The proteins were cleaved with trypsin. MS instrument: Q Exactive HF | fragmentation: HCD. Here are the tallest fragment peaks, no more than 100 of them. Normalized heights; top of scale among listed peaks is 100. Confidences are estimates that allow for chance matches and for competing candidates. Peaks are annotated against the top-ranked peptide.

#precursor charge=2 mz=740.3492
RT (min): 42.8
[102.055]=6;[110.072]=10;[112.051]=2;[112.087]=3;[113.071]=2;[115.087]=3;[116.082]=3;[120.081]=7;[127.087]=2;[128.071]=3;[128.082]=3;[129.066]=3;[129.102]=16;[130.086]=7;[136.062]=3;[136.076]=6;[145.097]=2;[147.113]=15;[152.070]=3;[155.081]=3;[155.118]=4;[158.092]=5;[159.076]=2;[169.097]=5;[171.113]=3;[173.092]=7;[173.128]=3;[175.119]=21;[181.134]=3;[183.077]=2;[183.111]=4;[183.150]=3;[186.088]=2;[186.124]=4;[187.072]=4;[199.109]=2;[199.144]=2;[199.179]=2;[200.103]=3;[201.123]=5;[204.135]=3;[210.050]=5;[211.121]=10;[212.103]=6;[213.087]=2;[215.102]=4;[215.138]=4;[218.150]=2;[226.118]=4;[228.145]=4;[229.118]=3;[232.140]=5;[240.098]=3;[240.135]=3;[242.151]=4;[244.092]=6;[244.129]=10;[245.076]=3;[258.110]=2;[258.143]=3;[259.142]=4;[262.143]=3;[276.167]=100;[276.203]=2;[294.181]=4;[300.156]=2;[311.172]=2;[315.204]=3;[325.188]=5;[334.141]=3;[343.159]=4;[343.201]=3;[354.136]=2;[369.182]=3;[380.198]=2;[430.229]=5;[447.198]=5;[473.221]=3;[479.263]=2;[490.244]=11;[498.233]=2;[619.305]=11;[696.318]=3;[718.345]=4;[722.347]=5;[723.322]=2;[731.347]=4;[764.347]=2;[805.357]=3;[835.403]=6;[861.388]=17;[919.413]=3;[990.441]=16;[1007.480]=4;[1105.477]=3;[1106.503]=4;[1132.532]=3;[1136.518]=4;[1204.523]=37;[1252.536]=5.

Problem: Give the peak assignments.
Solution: 175.119: y1 +R, 276.167: y2 +T, 619.305: y5 +EVD, 919.413: y8 +NAD, 1105.477: y10 +DA, 1252.536: y11 +F, 228.145: b2 +AR, 490.244: b4 +FD, 861.388: b8, 1204.523: b11 +EVD, 158.092: y1-NH3, 259.142: y2-NH3, 696.318: y12-NH3++, 211.121: b2-NH3, 731.347: precursor-H2O++, 159.076: internal DA-CO, 186.088: internal AN, 187.072: internal DA, 201.123: internal EV-CO, 215.102: internal VD, 229.118: internal EV, 245.076: internal DE, 334.141: internal FDA, 102.055: Imm-E, 112.087: Imm-R-NH3, 120.081: Imm-F

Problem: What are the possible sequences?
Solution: {"ARFDANADEVDTR": "99%"}

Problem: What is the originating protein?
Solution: NADH dehydrogenase [ubiquinone] 1 beta subcomplex subunit 9 (C16A3.5, Q18036, Caenorhabditis elegans), residues 49 to 61.